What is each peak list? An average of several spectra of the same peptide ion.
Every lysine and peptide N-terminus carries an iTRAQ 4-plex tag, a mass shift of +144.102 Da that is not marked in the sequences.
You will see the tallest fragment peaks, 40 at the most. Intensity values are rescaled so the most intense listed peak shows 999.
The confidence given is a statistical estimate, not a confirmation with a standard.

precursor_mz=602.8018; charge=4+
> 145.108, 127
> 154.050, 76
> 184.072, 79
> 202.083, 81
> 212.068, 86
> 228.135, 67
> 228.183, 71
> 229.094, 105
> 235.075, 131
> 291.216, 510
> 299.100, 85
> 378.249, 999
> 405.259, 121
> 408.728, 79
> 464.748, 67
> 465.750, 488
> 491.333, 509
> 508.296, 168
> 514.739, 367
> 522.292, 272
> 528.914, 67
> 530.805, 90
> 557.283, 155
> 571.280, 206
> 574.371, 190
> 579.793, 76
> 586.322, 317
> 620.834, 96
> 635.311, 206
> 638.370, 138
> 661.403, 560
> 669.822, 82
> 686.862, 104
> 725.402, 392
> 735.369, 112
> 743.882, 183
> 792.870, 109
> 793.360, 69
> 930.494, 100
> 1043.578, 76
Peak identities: 291.216 y1 +K; 378.249 y2 +S; 491.333 y3 +I; 638.370 y4 +M[+15.9949]; 725.402 y5 +S; 514.739 b6++; 571.280 b7++ +I; 635.311 b8++ +Q; 792.870 b11++ +SNN; 574.371 y4-CH4SO; 661.403 y5-CH4SO; 408.728 b5-H3PO4++; 930.494 b6-H3PO4; 465.750 b6-H3PO4++; 1043.578 b7-H3PO4; 522.292 b7-H3PO4++; 586.322 b8-H3PO4++; 669.822 b9-H2O++; 686.862 b10-H3PO4++; 743.882 b11-H3PO4++; 184.072 int SN-H2O; 202.083 int SN; 228.135 int NI; 229.094 int NN; 235.075 int SM[+15.9949]; 145.108 cleaved tag; 793.360 b11++ 13C
Assignment: NKSS[+79.9663]ENIQSNNVSM[+15.9949]ISK
Certainty: tentative
Could also be: NKS[+79.9663]SENIQSNNVSM[+15.9949]ISK - tentative
The fragments leave the site open.

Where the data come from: Taxonomy: Plasmodium falciparum. Ions fragmented via HCD.